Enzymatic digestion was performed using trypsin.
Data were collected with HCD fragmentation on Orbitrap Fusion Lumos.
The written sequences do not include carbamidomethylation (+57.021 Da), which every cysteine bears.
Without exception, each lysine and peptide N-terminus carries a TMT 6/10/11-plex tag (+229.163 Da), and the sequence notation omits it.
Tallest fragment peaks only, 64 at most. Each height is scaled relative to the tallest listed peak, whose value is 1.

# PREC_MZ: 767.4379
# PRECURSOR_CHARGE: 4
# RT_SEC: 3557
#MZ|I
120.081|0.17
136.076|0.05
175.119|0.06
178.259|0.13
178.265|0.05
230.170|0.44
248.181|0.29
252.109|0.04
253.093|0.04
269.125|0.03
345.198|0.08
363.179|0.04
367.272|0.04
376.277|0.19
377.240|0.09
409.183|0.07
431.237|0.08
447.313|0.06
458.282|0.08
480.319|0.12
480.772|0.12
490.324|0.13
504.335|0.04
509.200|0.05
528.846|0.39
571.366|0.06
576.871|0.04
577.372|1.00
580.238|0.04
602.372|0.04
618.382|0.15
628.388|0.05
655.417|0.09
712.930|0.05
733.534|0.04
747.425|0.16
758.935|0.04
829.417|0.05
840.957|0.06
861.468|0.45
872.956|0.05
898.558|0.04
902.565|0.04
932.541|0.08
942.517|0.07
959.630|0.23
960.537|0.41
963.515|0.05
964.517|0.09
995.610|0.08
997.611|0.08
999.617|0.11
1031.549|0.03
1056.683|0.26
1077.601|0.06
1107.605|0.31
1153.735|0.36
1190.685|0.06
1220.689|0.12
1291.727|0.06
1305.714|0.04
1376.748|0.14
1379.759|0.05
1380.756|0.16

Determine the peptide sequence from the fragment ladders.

The precursor appears at m/z 767.4379 with charge 4+; its neutral mass is 3065.722 Da.

Start at 19.018 (water plus a proton) and follow the y series from the C-terminus:
y1 376.277: +357.259 = K(+229.16)
y2 733.534: +357.257 = K(+229.16)
y4 959.630: +226.096 = a gap consistent with E + P
y5 1056.683: +97.053 = P
y6 1153.735: +97.052 = P
Delta (MH+ - last y): 1912.99 = an unassigned stretch

b series (read from the N-terminus; start 1.007, a proton):
b1 377.240: +376.233 = F with the terminal +229.16
b2 490.324: +113.084 = L/I
b3 618.382: +128.058 = Q
b4 747.425: +129.043 = E
b5 861.468: +114.043 = N
b6 960.537: +99.069 = V
b7 1107.605: +147.068 = F
b8 1220.689: +113.084 = L/I
b9 1291.727: +71.038 = A

Between the cleavages of b 1291.727 and y 1153.735, by the precursor mass: 622.28 = an unassigned stretch

Partial sequence: FLQENVFLA[622.28]PP[226.096]KK. L = Leu or Ile.

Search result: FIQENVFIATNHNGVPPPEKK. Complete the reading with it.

The gap of 622.28 is TNHNGV, calculated 622.282.
The gap of 226.096 is PE, calculated 226.095.
Total: 3065.727 Da calculated, 3065.722 Da from the precursor.

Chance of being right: 99%
Peak identities: 577.372 is y6++ | 861.468 is b5+ | 230.170 is intact tag | 960.537 is b6+ | 528.846 is y5++ | 1153.735 is y6+ | 1107.605 is b7+ | 1056.683 is y5+ | 959.630 is y4+ | 376.277 is y1+ | 120.081 is imm. F | 747.425 is b4+ | 618.382 is b3+ | 490.324 is b2+ | 480.319 is y4++ | 1220.689 is b8+ | 377.240 is b1+ | 655.417 is y8++ | 932.541 is a6+ | 942.517 is b6-H2O+ | 1291.727 is b9+ | 733.534 is y2+ | 252.109 is NH internal | 367.272 is y2++